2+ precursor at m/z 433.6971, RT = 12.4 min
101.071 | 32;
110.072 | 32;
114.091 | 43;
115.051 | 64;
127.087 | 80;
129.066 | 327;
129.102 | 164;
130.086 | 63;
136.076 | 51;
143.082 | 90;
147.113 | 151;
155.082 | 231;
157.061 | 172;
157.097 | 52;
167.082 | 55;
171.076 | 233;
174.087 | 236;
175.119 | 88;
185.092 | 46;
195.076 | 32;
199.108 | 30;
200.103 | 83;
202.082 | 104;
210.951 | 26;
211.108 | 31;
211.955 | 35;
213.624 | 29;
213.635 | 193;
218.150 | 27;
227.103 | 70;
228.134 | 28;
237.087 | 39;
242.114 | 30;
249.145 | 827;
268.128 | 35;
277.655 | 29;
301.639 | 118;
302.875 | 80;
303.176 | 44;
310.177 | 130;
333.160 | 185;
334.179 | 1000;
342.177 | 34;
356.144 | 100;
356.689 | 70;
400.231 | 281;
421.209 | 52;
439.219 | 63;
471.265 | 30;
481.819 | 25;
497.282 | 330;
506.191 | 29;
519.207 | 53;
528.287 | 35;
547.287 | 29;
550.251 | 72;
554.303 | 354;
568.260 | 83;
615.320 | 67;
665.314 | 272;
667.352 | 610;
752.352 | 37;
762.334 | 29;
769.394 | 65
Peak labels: 129.102 (y1-18), 130.086 (y1-17), 136.076 (imm(Y)), 147.113 (y1), 174.087 (a2), 202.082 (b2), 310.177 (y2), 333.160 (y5^2), 421.209 (y3-18), 439.219 (y3), 550.251 (y4-18), 568.260 (y4), 665.314 (y5), 752.352 (y6)
Suggested sequence: NSPEEYK
Confidence: confident
Alternatives: n/a
Modified residues: none | Molecular formula: C37H55N9O15 | Calculated monoisotopic mass: 865.3818 Da | Bonds covered: 6 of 6 | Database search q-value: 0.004 | Stretches of unproven order: none

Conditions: Enzyme: trypsin. Spectra from Q Exactive HF-X, fragmentation method HCD.